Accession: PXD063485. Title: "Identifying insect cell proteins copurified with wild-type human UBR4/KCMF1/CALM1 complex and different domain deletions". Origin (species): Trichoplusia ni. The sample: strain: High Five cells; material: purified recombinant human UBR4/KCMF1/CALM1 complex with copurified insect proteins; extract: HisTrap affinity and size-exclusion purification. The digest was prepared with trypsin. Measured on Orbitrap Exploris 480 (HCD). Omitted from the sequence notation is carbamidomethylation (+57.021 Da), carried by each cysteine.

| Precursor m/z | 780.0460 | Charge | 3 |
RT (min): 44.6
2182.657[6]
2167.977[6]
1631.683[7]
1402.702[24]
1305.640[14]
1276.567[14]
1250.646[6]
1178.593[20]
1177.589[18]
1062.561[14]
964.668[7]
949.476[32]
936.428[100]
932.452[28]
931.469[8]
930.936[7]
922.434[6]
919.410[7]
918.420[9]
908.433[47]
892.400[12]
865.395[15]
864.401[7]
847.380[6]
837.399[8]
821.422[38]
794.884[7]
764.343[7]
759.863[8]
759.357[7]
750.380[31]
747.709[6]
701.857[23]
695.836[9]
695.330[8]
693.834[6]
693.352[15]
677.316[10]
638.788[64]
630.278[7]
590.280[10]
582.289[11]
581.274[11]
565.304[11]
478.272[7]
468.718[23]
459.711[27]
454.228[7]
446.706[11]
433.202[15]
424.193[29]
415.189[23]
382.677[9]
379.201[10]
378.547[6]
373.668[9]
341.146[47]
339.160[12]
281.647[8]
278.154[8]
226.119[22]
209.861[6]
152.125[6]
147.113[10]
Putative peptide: (pyro)-QQRGHSSTAPQDLQAGQSVTMK (very high)
Formula: C95H156N32O35S | Precursor mass error: +1.3 ppm | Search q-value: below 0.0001 | Protein match: HECT-type E3 ubiquitin transferase (LOC113492745, A0A7E5VD20) | Protein's organism: Trichoplusia ni | Residues whose order the peaks leave open: Q1-H5
Interpreted peaks:
147.113: y(1)
278.154: y(2)
379.201: y(3)
478.272: y(4)
565.304: y(5)
693.352: y(6)
750.380: y(7)
821.422: y(8)
949.476: y(9)
1062.561: y(10)
1177.589: y(11)
1305.640: y(12)
1402.702: y(13)
701.857: y(13)++
590.280: b(5)
677.316: b(6)
339.160: b(6)++
764.343: b(7)
382.677: b(7)++
865.395: b(8)
433.202: b(8)++
936.428: b(9)
468.718: b(9)++
581.274: b(11)++
1276.567: b(12)
638.788: b(12)++
695.330: b(13)++
759.357: b(14)++
794.884: b(15)++
930.936: b(18)++
931.469: y(9)-H2O
932.452: y(9)-NH3
373.668: b(7)-H2O++
847.380: b(8)-H2O
424.193: b(8)-H2O++
918.420: b(9)-H2O
919.410: b(9)-NH3
459.711: b(9)-H2O++
630.278: b(12)-NH3++
922.434: b(18)-NH3++
837.399: a(8)
908.433: a(9)
226.119: internal PQ
341.146: internal PQD
454.228: internal PQDL
582.289: internal PQDLQ
695.836: b(13)++ iso1
759.863: b(14)++ iso1
1178.593: y(11) iso1